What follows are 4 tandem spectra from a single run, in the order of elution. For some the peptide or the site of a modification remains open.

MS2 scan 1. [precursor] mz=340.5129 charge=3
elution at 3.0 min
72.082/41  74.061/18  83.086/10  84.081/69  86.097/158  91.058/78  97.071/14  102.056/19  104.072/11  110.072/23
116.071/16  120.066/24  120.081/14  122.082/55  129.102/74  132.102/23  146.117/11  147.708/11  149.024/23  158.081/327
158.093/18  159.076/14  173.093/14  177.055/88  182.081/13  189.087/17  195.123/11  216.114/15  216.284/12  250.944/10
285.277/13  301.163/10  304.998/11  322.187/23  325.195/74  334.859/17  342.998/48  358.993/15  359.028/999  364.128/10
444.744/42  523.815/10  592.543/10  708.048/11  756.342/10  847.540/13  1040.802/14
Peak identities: -
Best candidate: unassigned

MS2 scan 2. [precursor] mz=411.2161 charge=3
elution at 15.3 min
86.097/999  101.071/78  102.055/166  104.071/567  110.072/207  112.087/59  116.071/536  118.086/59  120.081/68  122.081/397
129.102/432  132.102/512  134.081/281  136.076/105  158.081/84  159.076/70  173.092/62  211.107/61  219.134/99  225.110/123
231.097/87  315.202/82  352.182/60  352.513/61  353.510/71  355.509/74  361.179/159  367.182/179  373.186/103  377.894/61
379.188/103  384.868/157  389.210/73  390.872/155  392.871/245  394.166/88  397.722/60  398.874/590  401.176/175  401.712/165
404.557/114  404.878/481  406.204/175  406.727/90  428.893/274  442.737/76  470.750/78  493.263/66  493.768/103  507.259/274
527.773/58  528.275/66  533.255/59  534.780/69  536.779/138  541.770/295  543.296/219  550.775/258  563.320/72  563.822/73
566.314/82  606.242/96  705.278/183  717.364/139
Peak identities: -
Best candidate: unassigned

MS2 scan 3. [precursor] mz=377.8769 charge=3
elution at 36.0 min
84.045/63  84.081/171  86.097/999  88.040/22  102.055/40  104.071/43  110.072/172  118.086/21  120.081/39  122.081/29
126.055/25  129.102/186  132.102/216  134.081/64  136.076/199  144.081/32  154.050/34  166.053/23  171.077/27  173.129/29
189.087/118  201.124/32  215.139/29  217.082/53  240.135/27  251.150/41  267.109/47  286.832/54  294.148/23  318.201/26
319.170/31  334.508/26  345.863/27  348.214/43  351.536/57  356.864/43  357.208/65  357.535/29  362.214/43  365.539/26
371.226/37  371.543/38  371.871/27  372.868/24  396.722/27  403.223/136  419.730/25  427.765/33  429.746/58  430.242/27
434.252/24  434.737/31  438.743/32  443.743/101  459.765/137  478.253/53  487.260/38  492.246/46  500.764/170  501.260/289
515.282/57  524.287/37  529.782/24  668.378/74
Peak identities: -
Best candidate: unidentified

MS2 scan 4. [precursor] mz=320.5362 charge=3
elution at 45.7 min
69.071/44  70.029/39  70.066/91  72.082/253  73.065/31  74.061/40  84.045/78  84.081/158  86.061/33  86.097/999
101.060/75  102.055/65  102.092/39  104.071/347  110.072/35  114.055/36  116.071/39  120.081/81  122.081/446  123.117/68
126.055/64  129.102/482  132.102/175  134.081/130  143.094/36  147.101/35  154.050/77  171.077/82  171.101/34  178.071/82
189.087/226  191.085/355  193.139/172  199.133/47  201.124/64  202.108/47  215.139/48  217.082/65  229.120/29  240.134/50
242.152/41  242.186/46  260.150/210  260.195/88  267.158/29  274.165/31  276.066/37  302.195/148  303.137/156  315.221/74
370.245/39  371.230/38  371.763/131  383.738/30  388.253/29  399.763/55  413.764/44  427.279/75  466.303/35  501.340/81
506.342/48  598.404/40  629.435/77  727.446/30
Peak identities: -
Best candidate: unassigned

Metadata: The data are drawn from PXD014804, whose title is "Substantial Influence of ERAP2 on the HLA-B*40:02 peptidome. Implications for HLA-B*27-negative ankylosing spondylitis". Organism of origin: Homo sapiens. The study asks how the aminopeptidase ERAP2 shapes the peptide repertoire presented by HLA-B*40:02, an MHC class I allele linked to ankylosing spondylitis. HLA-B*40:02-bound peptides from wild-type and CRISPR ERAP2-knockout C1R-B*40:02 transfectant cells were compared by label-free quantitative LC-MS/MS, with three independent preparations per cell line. Sample details: strain: HMy2.C1R transfected with HLA-B*40:02; material: B lymphoblastoid cells; extract: HLA class I-bound peptides (W6/32 immunoaffinity, acid elution). The workflow contained no protease digestion step. Acquisition details: instrument Q Exactive, fragmentation HCD.